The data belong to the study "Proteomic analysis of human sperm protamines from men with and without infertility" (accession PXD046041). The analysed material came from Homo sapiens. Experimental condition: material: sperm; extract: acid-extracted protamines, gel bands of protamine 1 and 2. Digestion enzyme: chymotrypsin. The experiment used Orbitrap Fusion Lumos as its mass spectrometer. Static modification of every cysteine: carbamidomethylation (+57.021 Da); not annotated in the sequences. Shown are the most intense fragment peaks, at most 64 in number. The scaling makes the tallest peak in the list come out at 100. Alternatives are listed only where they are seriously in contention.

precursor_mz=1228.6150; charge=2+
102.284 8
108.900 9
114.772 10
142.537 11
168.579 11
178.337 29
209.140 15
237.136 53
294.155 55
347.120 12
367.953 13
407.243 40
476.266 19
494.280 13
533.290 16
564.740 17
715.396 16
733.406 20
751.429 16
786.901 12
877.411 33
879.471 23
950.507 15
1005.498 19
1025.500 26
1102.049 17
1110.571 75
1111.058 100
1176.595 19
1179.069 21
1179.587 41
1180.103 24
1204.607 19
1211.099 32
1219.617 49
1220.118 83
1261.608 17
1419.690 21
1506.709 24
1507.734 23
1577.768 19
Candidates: {"VHGLSKEQASASGAQKGRTQGGSQS": "99%"}
Chemical formula: C98H166N36O38; Calculated mass: 2455.2164 Da; Precursor error: -0.4 ppm; Matched intensity: 62%; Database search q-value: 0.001; Protein's organism: Homo sapiens; Precursor neutral mass: 2455.215 Da
Matched peaks:
102.284 8 ?
108.900 9 ?
114.772 10 ?
142.537 11 ?
168.579 11 ?
178.337 29 ?
209.140 15 a2
237.136 53 b2
294.155 55 b3
347.120 12 ?
367.953 13 ?
407.243 40 b4
476.266 19 b5-H2O
494.280 13 b5
533.290 16 ?
564.740 17 ?
715.396 16 ?
733.406 20 b7-H2O
751.429 16 ?
786.901 12 ?
877.411 33 y9
879.471 23 b8
950.507 15 b9
1005.498 19 y10
1025.500 26 y21^2
1102.049 17 y23-NH3^2
1110.571 75 y23^2
1111.058 100 ?
1176.595 19 ?
1179.069 21 y24^2
1179.587 41 ?
1180.103 24 ?
1204.607 19 y12
1211.099 32 ?
1219.617 49 parent-H2O^2
1220.118 83 parent-NH3^2
1261.608 17 y13
1419.690 21 y15
1506.709 24 y16
1507.734 23 ?
1577.768 19 y17